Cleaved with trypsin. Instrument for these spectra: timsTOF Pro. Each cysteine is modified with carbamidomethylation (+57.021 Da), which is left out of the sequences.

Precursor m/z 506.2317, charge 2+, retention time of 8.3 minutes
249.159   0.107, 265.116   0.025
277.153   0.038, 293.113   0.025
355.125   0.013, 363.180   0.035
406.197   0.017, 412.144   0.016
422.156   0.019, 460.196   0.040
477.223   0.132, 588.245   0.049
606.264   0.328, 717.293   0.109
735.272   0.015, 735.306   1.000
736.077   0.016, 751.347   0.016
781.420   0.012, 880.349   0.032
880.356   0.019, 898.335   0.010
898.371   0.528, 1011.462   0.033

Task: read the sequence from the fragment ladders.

The precursor at m/z 506.2317 with charge 2+ has a neutral mass of 1010.449 Da.

Beginning at water plus a proton (19.018), read the y ions from the C-terminus:
y? 363.180: +344.162 = unidentified residues
y? 477.223: +114.043 = N
y? 606.264: +129.041 = E
y? 735.306: +129.042 = E
y? 898.371: +163.065 = Y
Beyond the last y ion, up to the whole peptide (MH+): 113.09 = L/I

b ions read from the N-terminal end; the starting point is a proton (1.007):
b2 277.153: +276.146 = possibly L/I + Y (order not shown)
b3 406.197: +129.044 = E

These singly charged ions give only part of the sequence: LYEEN(344.162 Da). Mass does not tell L from I, so L stands for either.

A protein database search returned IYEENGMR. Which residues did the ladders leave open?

344.162 Da is GMR, whose residues add up to 344.163.
Peptide mass: 1010.449 Da (calculated).

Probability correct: 0.99
Fragment ions: {"y3": 363.180, "y4": 477.223, "y5": 606.264, "y6": 735.306, "y7": 898.371, "b2": 277.153, "b3": 406.197, "y4-NH3": 460.196, "y6-H2O": 717.293, "y7-H2O": 880.356, "a2": 249.159, "internal YE-CO": 265.116, "internal YE": 293.113, "internal YEE": 422.156}